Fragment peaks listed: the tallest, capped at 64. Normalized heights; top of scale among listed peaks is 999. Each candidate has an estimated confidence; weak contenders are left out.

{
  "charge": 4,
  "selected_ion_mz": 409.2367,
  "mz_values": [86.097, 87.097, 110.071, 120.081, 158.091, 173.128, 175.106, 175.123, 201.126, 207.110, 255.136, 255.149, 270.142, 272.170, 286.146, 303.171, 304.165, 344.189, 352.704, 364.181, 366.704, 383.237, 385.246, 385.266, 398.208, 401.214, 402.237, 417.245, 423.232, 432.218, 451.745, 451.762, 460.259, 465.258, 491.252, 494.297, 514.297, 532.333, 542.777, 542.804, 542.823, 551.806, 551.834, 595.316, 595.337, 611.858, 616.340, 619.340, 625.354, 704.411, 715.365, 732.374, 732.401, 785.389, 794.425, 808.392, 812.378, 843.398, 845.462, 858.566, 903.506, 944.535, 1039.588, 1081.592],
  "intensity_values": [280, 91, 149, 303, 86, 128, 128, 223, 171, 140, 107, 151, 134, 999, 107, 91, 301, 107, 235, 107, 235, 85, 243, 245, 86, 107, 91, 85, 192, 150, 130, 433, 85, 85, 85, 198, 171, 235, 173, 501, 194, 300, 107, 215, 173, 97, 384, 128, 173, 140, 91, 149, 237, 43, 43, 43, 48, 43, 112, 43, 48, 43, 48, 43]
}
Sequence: RLPNNHIGISFIPR
Match confidence: 99%
Modified residues: none; Theoretical neutral mass: 1632.9212 Da; Intensity explained: 51%; Cleavages seen: 8 of 13; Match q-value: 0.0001; From protein: Filamin-B (FLNB, O75369); Measured neutral mass: 1632.918 Da; Order not fixed by the main ion series: R1-N5, P13-R14
Peak annotations:
86.097,imm(L/I)
110.071,imm(H)
120.081,imm(F)
158.091,y1-NH3
175.123,b3-H2O^2+
255.149,y2-NH3
272.170,y2
366.704,b6^2+
385.246,y3
423.232,b7^2+
451.745,b8^2+
532.333,y4
542.804,b10-H2O^2+
551.806,b10^2+
595.337,b5
616.340,b11-H2O^2+
619.340,y5
625.354,b11^2+
715.365,b6-NH3
732.401,b6
845.462,b7
1039.588,y9

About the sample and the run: Organism of origin: Homo sapiens. Recorded for this sample: strain: induced pluripotent stem cell line 606A1, passage 46; material: cell lysate. Proteolytic enzyme: trypsin. The experiment used TripleTOF 5600 as its mass spectrometer.